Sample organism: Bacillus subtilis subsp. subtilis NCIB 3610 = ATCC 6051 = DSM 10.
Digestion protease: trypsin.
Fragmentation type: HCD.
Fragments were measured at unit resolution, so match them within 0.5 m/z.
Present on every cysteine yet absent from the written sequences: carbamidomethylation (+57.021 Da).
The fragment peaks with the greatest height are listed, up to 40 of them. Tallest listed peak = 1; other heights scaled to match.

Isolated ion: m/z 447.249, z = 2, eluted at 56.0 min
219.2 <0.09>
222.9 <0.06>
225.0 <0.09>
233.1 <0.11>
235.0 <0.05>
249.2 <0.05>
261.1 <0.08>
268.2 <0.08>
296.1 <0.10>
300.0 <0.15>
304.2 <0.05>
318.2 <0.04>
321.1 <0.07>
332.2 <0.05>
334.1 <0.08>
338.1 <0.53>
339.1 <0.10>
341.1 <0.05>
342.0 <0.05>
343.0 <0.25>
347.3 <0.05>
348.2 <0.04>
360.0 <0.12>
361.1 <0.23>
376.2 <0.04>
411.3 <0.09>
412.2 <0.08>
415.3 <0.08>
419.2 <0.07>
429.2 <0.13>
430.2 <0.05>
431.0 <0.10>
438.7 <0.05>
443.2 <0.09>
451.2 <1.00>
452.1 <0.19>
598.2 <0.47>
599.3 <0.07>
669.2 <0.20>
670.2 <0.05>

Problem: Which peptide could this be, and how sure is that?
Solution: (pyro)-QLAFLYR (high, 95%)

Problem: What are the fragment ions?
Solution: 338.1 (y2); 451.2 (y3); 598.2 (y4); 225.0 (b2); 296.1 (b3); 443.2 (b4); 321.1 (y2-NH3); 268.2 (a3); 452.1 (y3 isotope); 599.3 (y4 isotope)